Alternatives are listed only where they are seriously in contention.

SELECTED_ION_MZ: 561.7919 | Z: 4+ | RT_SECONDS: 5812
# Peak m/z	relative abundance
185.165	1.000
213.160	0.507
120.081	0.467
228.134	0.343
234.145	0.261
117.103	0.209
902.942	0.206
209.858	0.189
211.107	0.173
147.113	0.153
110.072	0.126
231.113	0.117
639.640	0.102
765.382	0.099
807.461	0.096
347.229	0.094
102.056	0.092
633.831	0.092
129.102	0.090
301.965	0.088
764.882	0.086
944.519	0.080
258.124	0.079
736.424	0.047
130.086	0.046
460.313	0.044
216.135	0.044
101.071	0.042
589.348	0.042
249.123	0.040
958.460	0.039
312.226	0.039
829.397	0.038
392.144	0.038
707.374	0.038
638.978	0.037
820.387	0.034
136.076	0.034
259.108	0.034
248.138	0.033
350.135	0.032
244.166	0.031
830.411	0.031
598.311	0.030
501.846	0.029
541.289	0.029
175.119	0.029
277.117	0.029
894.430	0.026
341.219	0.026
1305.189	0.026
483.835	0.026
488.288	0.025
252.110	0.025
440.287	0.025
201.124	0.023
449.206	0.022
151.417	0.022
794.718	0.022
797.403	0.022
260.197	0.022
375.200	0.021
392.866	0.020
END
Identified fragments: y1 at 147.113, y2 at 234.145, y3 at 347.229, y4 at 460.313, y5 at 589.348, y6 at 736.424, y7 at 807.461, y8 at 944.519, y9 2+ at 541.289, y10 2+ at 598.311, y11 2+ at 633.831, y12 2+ at 707.374, y13 2+ at 764.882, y14 2+ at 829.397, y15 2+ at 902.942, b2 at 213.160, b3 at 312.226, b4 at 440.287, y1-H2O at 129.102, y1-NH3 at 130.086, y2-H2O at 216.135, y15-NH3 2+ at 894.430, y16-NH3 2+ at 958.460, a2 at 185.165, int(LS) at 201.124, int(VQ) at 228.134, int(FE-CO) at 249.123, int(NH) at 252.110, int(FE-H2O) at 259.108, int(FE) at 277.117, int(LVQ) at 341.219, int(VQF) at 375.200, int(FED) at 392.144, int(LVQF) at 488.288, Q immonium at 101.071, E immonium at 102.056, H immonium at 110.072, F immonium at 120.081, y13 2+ isotope at 765.382
Potential peptides: {"VLVQFEDFANHHAFELLSK": 0.99}
PTMs: none
Elemental formula: C105H154N26O29
Error: +0.4 ppm
Share of listed intensity explained: 76%
Backbone bonds with an ion: 17 of 18

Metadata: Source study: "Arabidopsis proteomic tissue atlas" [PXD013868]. Taxon: Arabidopsis thaliana. The digesting enzyme was trypsin. Mass spectrometer Q Exactive HF, fragmentation HCD.